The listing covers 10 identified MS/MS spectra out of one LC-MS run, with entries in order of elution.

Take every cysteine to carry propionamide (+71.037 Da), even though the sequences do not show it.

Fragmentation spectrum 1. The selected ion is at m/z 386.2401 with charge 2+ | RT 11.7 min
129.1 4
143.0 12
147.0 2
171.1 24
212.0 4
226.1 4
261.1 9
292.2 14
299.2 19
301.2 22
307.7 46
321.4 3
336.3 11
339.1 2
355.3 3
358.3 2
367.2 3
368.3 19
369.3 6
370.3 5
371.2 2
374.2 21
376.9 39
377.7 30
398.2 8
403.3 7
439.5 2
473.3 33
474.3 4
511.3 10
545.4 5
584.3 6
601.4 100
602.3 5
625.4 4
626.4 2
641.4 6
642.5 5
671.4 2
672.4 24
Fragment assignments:
y1-H2O: 129.1
a2: 143.0
y1: 147.0
b2: 171.1
y2: 261.1
b3: 299.2
y5²⁺: 301.2
y3: 374.2
precursor-H2O²⁺: 376.9
b4: 398.2
y4: 473.3
y4+i: 474.3
b5: 511.3
y5-NH3: 584.3
y5: 601.4
y5+i: 602.3
b6: 625.4
b6+i: 626.4
y6: 672.4
Matches:
- VAQVINK (confidence 0.99)
Elemental formula: C34H62N10O10
Calculated monoisotopic mass: 770.4650 Da
Error: +0.8 ppm
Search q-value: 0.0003
Residues whose order the peaks leave open: none

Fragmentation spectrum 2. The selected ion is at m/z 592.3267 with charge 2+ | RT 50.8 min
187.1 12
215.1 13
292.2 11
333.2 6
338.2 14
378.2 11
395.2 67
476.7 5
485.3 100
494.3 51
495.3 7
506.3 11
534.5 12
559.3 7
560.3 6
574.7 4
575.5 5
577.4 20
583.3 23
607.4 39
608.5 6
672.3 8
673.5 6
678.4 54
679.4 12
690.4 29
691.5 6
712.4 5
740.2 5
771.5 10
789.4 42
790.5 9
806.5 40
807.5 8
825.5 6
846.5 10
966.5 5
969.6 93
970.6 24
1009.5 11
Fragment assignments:
a2: 187.1
b2: 215.1
y2: 338.2
b3: 378.2
y3: 395.2
y8²⁺: 485.3
y4: 494.3
y4+i: 495.3
b4: 506.3
b5-H2O: 559.3
b5: 577.4
precursor-H2O²⁺: 583.3
y5: 607.4
y5+i: 608.5
b6-H2O: 672.3
y6: 678.4
y6+i: 679.4
b6: 690.4
b6+i: 691.5
b7-H2O: 771.5
b7: 789.4
b7+i: 790.5
y7: 806.5
y7+i: 807.5
b8: 846.5
y8: 969.6
y8+i: 970.6
b9: 1009.5
Matches:
- TLYQAIVGYR (confidence 0.99)
Elemental formula: C55H86N14O15
Calculated monoisotopic mass: 1182.6397 Da
Error: -0.7 ppm
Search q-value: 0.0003
Residues whose order the peaks leave open: T1-L2

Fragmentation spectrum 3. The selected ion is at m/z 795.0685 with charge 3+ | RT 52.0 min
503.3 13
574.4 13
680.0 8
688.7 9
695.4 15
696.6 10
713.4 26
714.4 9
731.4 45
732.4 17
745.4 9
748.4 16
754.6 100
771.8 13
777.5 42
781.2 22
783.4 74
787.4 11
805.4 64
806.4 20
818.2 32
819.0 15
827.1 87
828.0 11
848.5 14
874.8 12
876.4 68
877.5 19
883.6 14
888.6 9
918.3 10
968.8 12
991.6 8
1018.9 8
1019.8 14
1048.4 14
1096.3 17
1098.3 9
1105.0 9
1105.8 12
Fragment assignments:
y4: 503.3
y5: 574.4
b8-H2O: 713.4
b8-H2O+i: 714.4
b8: 731.4
b8+i: 732.4
b15-H2O²⁺: 745.4
y6: 748.4
b15²⁺: 754.6
b16-H2O²⁺: 781.2
y7-H2O: 787.4
y7: 805.4
y7+i: 806.4
b17²⁺: 818.2
y15²⁺: 827.1
y8: 876.4
y8+i: 877.5
y16²⁺: 883.6
b10: 991.6
y19-H2O²⁺: 1018.9
Matches:
- GIGTTTSLPYSTTNIAGCANTLR (confidence 0.90)
Elemental formula: C100H167N29O36S
Calculated monoisotopic mass: 2382.1849 Da
Error: -0.5 ppm
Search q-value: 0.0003
Residues whose order the peaks leave open: G1-S7, P9-Y10, S11-I15, N20-R23

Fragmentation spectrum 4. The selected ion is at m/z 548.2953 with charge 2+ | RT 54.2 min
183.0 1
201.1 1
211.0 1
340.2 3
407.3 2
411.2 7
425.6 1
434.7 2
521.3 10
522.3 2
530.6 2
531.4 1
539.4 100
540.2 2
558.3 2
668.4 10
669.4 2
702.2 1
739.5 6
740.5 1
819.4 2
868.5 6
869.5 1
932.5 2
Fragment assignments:
b3-NH3: 340.2
y3: 407.3
b4-NH3: 411.2
y4: 521.3
y4+i: 522.3
precursor-H2O²⁺: 539.4
b5-NH3: 558.3
y5: 668.4
y5+i: 669.4
y6: 739.5
y6+i: 740.5
b7-NH3: 819.4
y7: 868.5
y7+i: 869.5
Matches:
- QVEAFNFLK (confidence 0.99)
Elemental formula: C52H78N12O14
Calculated monoisotopic mass: 1094.5760 Da
Error: +0.0 ppm
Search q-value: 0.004
Residues whose order the peaks leave open: Q1-V2, F7-K9

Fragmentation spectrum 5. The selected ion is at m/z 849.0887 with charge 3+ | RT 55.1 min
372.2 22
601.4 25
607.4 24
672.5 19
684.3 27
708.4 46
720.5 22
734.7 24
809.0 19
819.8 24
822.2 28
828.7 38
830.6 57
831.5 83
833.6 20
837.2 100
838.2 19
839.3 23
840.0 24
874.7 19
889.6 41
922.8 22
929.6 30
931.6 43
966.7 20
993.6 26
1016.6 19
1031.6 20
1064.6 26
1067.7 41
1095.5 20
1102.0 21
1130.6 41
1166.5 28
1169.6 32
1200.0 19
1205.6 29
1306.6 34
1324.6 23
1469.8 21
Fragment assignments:
b8: 684.3
y14²⁺: 708.4
y16²⁺: 809.0
b17²⁺: 828.7
y9: 889.6
b10: 929.6
y18²⁺: 931.6
b20²⁺: 993.6
b11: 1016.6
y20²⁺: 1031.6
b22²⁺: 1064.6
b12: 1130.6
b25²⁺ or y24-H2O²⁺: 1200.0
y12: 1205.6
Matches:
- AGGAQVSLCASNPLSTQDDVAASLAK (confidence 0.90)
Elemental formula: C105H177N31O40S
Calculated monoisotopic mass: 2544.2490 Da
Error: -1.8 ppm
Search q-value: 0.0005
Residues whose order the peaks leave open: A1-V6, S7-L8, C9-A10, P13-L14, S15-Q17, D18-V20, S23-K26

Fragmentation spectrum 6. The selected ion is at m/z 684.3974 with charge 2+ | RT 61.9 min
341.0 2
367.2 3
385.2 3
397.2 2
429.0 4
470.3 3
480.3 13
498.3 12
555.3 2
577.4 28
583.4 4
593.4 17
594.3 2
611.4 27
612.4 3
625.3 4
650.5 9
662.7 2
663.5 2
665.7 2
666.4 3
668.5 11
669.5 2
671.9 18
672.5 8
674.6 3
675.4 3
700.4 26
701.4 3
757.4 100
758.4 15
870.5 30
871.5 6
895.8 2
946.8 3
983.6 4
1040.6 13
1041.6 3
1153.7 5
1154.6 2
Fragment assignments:
b4-H2O: 367.2
b4: 385.2
a5: 470.3
b5-H2O: 480.3
b5: 498.3
y11²⁺: 577.4
a6: 583.4
b6-H2O: 593.4
b6-H2O+i: 594.3
b6: 611.4
b6+i: 612.4
b7-H2O: 650.5
b7: 668.5
b7+i: 669.5
precursor-H2O²⁺: 675.4
y6: 700.4
y6+i: 701.4
y7: 757.4
y7+i: 758.4
y8: 870.5
y8+i: 871.5
y9: 983.6
y10: 1040.6
y10+i: 1041.6
y11: 1153.7
y11+i: 1154.6
Matches:
- TIIGLIGPEDALR (confidence 0.99)
Elemental formula: C61H106N16O19
Calculated monoisotopic mass: 1366.7820 Da
Error: -1.3 ppm
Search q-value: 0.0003
Residues whose order the peaks leave open: T1-I2, P8-R13

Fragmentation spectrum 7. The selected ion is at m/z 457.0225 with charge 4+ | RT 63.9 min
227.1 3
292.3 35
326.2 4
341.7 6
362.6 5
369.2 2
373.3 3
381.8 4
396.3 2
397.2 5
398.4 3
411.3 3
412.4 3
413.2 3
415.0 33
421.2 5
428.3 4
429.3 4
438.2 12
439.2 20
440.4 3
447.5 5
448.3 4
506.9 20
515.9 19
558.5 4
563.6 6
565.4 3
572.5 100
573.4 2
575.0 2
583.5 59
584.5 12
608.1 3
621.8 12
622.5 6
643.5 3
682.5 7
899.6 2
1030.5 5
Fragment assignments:
y5²⁺: 292.3
y3: 373.3
b9-H2O²⁺: 506.9
b9²⁺: 515.9
y5-H2O: 565.4
b10²⁺: 572.5
y5: 583.5
y5+i: 584.5
b11²⁺: 621.8
y6: 682.5
b9: 1030.5
Matches:
- SEKNEEISIIVPIIIK (confidence 0.90)
Elemental formula: C83H145N19O26
Calculated monoisotopic mass: 1824.0608 Da
Error: +0.0 ppm
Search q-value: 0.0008
Residues whose order the peaks leave open: S1-I9, P12-I13, I14-K16

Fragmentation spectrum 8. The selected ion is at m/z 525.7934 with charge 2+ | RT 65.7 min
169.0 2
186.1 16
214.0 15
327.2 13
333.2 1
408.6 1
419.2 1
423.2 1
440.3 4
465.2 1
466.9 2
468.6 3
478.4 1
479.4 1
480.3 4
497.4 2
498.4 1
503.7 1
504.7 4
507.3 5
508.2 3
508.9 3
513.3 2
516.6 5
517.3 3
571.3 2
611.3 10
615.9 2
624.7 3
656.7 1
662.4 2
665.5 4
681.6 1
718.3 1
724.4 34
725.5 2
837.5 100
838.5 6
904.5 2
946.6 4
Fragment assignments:
a2: 186.1
b2: 214.0
b3: 327.2
b4: 440.3
y3: 480.3
y4: 611.3
y5: 724.4
y5+i: 725.5
y6: 837.5
y6+i: 838.5
b7: 904.5
Matches:
- NVIIMFWK (confidence 0.99)
Elemental formula: C52H79N11O10S
Calculated monoisotopic mass: 1049.5732 Da
Error: -0.9 ppm
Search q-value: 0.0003
Residues whose order the peaks leave open: N1-V2, F6-W7

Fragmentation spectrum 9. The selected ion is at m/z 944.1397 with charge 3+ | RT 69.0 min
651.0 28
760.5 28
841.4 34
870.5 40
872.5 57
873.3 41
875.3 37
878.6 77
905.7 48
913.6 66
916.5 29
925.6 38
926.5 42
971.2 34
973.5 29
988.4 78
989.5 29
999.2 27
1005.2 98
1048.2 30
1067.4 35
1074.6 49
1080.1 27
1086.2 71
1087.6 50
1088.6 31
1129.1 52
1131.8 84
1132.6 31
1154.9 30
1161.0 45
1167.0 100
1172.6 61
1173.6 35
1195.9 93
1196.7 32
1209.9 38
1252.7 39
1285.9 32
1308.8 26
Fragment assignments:
y11²⁺: 651.0
y14²⁺: 870.5
b16²⁺: 973.5
y17²⁺: 1067.4
y18²⁺: 1131.8
b19²⁺: 1161.0
y10: 1172.6
y10+i: 1173.6
y19²⁺: 1195.9
y21²⁺: 1308.8
Matches:
- DVLLKEETYYFEKGDDIYVLSYK (confidence 0.90)
Elemental formula: C133H196N26O42
Calculated monoisotopic mass: 2829.4000 Da
Error: -1.0 ppm
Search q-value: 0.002
Residues whose order the peaks leave open: D1-V2, E7-Y9, Y10-E12, G14-D16, I17-V19, L20-K23

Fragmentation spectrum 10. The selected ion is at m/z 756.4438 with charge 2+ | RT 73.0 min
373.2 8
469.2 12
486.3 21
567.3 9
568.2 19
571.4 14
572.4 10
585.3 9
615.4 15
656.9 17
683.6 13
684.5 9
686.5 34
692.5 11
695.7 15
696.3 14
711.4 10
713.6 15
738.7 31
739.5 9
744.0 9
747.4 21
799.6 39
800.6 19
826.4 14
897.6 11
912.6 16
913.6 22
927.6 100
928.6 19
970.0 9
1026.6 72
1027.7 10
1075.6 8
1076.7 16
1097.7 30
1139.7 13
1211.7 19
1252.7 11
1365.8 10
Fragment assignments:
y3: 373.2
b6-NH3: 469.2
b6: 486.3
b7-H2O: 567.3
b7-NH3: 568.2
b7: 585.3
y5: 615.4
y12²⁺: 656.9
y6: 686.5
y13²⁺: 692.5
b8-NH3: 696.3
precursor-H2O²⁺: 747.4
y7: 799.6
y7+i: 800.6
b9: 826.4
b10: 897.6
y8: 927.6
y8+i: 928.6
y9: 1026.6
y9+i: 1027.7
y10: 1097.7
b12: 1139.7
y11: 1211.7
b13: 1252.7
b14: 1365.8
Matches:
- GAATNAVQIAELLIK (confidence 0.99)
Elemental formula: C67H118N18O21
Calculated monoisotopic mass: 1510.8719 Da
Error: +0.8 ppm
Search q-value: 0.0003
Residues whose order the peaks leave open: G1-A2, E11-L12

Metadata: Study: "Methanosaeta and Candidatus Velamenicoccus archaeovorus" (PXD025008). Metaproteomics of a methanogenic limonene-degrading enrichment culture containing Methanosaeta and the Omnitrophica (OP3) epibiont Candidatus Velamenicoccus archaeovorus, to study its predatory metabolism. Two replicate cultures were split by differential centrifugation into three cell fractions (10kS cells, 100S aggregates, 100S cells), each separated by SDS-PAGE into 10 gel slices. Sample details: run type: fraction series; organism: Methanosaeta and Candidatus Velamenicoccus archaeovorus (enrichment culture); material: cells; medium: methanogenic medium with limonene as carbon source; extract: 10 000 S pellet (10kS cells); fraction: gel slice 10. Digestion was done with trypsin. Instrument: LTQ Orbitrap Velos, CID. Fragment m/z values are accurate only to about 0.5.